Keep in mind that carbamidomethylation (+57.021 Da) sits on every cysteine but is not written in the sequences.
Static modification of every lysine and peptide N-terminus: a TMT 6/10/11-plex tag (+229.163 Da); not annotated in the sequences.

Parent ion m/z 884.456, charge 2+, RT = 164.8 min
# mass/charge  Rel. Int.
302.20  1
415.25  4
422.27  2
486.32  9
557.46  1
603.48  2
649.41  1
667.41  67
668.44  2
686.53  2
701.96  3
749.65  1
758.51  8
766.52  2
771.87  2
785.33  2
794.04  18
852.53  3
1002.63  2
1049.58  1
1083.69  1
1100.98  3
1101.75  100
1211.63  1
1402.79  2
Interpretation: TILESNDVPGM(+15.99)LAY
Match confidence: good, 90%
Mods: oxidation on M11; Molecular formula: C75[13C]4H127N16[15N]O26S; Theoretical neutral mass: 1766.8963 Da; Intensity explained: 75%; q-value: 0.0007; Protein: 26S proteasome non-ATPase regulatory subunit 1 (PSMD1, Q99460); Location: 166-179; Protein's organism: Homo sapiens; Measured neutral mass: 1766.897 Da; Residues whose order the peaks leave open: T1-L3, S5-D7, P9-M11, L12-Y14
Fragment ions: b8 = 1101.75, y6 = 667.41, b11 = 1402.79, y7 = 766.52, b7 = 1002.63, b4 = 686.53, b8-H2O = 1083.69, b3 = 557.46, y6-H2O = 649.41

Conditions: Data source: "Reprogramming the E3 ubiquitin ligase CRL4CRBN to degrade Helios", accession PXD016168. Taxonomy: Homo sapiens. Sample details: run type: fraction series; strain: Jurkat; material: cells; health: T-cell acute lymphoblastic leukemia cell line; time: 4 hours; tmt channels: vehicle (DMSO) x3, ALV1 1 µM, ALV2 1 µM; fraction: 18. The peptides come from proteins digested with trypsin. The instrument was Orbitrap Fusion Lumos, and the fragmentation method was CID. Fragment masses are of low resolution, good to about 0.5 m/z.